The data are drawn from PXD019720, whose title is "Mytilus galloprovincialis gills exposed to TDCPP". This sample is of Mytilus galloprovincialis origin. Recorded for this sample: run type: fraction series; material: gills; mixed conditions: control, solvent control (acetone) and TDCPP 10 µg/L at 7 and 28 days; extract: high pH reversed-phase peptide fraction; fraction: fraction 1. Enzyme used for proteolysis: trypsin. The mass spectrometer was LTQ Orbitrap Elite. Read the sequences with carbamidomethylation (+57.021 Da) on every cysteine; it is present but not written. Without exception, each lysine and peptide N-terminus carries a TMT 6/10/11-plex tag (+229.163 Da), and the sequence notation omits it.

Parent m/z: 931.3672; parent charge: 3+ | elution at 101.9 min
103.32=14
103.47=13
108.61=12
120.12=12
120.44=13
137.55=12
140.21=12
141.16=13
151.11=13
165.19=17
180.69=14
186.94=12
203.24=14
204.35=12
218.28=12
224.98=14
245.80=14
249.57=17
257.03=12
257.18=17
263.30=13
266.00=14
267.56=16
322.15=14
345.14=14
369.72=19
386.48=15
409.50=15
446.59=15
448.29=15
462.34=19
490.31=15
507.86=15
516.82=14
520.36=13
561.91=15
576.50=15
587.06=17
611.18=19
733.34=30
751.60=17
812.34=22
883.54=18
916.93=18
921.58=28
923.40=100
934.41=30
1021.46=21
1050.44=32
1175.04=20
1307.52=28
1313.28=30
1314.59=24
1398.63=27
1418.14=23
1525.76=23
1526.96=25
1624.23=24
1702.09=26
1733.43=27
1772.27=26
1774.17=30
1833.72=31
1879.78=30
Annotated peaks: 733.34 (b4) | 923.40 (y7) | 934.41 (b6) | 1307.52 (b9)
Suggested sequence: DCLDNSDEEGCGCQPNEFTCR, probability 0.60